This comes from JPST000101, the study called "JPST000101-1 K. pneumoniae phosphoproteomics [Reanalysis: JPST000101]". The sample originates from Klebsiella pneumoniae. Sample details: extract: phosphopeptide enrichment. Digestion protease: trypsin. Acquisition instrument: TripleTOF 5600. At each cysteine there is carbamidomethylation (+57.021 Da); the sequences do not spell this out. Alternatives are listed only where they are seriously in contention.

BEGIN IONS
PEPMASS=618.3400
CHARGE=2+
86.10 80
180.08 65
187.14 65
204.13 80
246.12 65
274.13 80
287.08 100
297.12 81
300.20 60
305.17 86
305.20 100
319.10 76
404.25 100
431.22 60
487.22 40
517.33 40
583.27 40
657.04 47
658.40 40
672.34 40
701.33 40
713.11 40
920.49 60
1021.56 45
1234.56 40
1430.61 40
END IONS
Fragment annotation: 86.10 immonium L/I; 187.14 a2; 204.13 y2; 300.20 y6-NH3++; 404.25 y4; 517.33 y5; 701.33 b7-H2O; 920.49 y9
Top hit: LTTGCSVIVTGK - 90%
Modified residues: only the fixed ones
Molecular formula: C52H94N14O18S
Calculated mass: 1234.6591 Da
Measured neutral mass: 1234.665 Da
Residues the ladder does not order: L1-T3, G4-V7, V9-T10, G11-K12